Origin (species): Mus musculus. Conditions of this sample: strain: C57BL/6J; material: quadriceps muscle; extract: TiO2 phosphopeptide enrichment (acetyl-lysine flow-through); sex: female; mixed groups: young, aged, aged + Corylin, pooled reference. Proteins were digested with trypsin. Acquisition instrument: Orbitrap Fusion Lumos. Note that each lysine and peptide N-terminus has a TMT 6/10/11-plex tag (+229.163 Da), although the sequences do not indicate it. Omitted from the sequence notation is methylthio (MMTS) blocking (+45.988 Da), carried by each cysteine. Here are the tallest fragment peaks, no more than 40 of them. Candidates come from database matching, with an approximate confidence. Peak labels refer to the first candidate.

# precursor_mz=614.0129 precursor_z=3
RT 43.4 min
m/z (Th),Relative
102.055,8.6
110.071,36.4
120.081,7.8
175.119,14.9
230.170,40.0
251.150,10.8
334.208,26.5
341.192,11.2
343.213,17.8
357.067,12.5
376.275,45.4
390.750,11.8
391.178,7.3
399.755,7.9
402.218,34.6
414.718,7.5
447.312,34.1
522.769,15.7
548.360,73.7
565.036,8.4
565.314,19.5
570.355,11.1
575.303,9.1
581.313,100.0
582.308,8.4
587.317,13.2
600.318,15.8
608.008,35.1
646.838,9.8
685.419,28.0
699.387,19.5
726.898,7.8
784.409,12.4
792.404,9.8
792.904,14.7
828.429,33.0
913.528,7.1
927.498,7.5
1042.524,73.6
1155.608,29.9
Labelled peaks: y1 = 376.275 | y2 = 447.312 | y3 = 548.360 | y4 = 685.419 | y4^2 = 343.213 | y5^2 = 399.755 | y6 = 913.528 | b2 = 402.218 | b4 = 600.318 | b5 = 699.387 | b6 = 828.429 | b7 = 927.498 | b8 = 1042.524 | b9 = 1155.608 | b10^2 = 646.838 | y4-H2O^2 = 334.208 | y5-H2O^2 = 390.750 | b4-H2O = 582.308 | prec-H2O^3 = 608.008 | int LH = 251.150 | imm(E) = 102.055 | imm(H) = 110.071 | whole tag = 230.170
Peptide matches:
#1 GN[+0.9840]PTVEVDLHTAK, confident
Elemental formula: C75[13C]8H136N18[15N]2O26
Theoretical neutral mass: 1839.0144 Da
Precursor mass error: +1.4 ppm
Explained intensity: 68%
Bonds covered: 10 of 12
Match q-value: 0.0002
Protein match: Beta-enolase (Eno3, P21550)
Protein's organism: Mus musculus
Neutral mass: 1839.017 Da